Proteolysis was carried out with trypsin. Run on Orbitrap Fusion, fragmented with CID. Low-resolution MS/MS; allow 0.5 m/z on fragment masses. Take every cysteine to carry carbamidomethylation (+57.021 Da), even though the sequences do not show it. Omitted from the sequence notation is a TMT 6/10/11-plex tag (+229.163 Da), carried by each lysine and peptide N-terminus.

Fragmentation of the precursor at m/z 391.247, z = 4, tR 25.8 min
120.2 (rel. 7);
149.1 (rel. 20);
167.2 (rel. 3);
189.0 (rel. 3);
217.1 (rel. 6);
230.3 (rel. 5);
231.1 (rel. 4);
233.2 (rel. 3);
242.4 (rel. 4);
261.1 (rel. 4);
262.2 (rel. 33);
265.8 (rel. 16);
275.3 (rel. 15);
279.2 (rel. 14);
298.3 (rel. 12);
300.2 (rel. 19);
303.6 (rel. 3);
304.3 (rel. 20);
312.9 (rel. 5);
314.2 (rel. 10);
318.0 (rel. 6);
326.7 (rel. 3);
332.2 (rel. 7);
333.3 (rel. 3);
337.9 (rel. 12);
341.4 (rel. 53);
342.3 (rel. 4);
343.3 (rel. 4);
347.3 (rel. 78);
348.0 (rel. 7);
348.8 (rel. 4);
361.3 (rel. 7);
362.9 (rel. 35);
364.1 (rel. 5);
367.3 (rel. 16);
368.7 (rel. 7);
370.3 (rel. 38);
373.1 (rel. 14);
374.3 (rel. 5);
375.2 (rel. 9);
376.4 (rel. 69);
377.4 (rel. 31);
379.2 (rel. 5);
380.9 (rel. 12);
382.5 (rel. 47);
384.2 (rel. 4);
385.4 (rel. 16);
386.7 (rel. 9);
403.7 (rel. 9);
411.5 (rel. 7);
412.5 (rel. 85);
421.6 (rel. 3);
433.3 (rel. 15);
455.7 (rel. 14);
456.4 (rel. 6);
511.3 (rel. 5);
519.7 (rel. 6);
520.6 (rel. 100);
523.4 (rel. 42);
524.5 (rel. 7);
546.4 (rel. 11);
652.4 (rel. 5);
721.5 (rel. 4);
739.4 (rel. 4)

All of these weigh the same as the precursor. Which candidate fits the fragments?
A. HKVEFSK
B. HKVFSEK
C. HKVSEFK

HKVSEFK, listed as C. Tally of matched b and y ions: 10 for A, 9 for B and 17 for C.

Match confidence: 99%
Labelled peaks: 120.2 -> immonium F, 262.2 -> y2^2+, 304.3 -> b4^3+, 347.3 -> b5^3+, 362.9 -> b2^2+, 367.3 -> b1, 370.3 -> y4^2+, 376.4 -> y1, 412.5 -> b3^2+, 455.7 -> b4^2+, 520.6 -> b5^2+, 523.4 -> y2, 524.5 -> y2 isotope, 652.4 -> y3, 739.4 -> y4